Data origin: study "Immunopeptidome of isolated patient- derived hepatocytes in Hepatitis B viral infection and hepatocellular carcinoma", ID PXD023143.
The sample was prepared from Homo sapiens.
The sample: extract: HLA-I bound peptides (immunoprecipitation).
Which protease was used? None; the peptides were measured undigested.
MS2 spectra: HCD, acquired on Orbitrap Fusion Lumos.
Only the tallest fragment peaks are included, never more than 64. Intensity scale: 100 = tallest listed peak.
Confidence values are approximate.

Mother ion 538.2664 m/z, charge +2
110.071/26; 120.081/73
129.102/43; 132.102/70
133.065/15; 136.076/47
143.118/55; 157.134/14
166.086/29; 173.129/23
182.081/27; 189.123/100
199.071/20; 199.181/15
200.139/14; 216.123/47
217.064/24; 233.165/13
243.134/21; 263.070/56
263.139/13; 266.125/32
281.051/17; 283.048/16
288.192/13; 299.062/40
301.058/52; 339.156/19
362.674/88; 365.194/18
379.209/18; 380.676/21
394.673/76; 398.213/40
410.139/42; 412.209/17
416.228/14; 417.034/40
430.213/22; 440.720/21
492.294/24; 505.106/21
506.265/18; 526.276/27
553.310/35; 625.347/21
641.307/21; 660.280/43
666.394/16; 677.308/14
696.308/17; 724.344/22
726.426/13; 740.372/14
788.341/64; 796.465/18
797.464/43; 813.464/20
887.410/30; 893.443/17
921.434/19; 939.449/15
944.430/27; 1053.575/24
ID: M[+15.9949]DFIHQVGL [0.99]
Modified residues: oxidation on M1 | Elemental formula: C48H74N12O14S | Theoretical neutral mass: 1074.5168 Da | Error: +1.3 ppm | Explained intensity: 42% | Backbone bonds with an ion: 7 of 8 | Precursor neutral mass: 1074.518 Da | Stretches of unproven order: M1-D2
Explained peaks:
mz,ion
189.123,y2+
394.673,b6++
120.081,immonium F
132.102,y1+
788.341,b6+
263.070,b2+
660.280,b5+
410.139,b3+
553.310,y5+
887.410,b7+
526.276,internal FIHQ
944.430,b8+
110.071,immonium H
724.344,b6-CH4SO+
813.464,y7+
199.071,b2-CH4SO+
365.194,internal HQV
379.209,internal IHQ
506.265,precursor-CH4SO++
666.394,y6+
288.192,y3+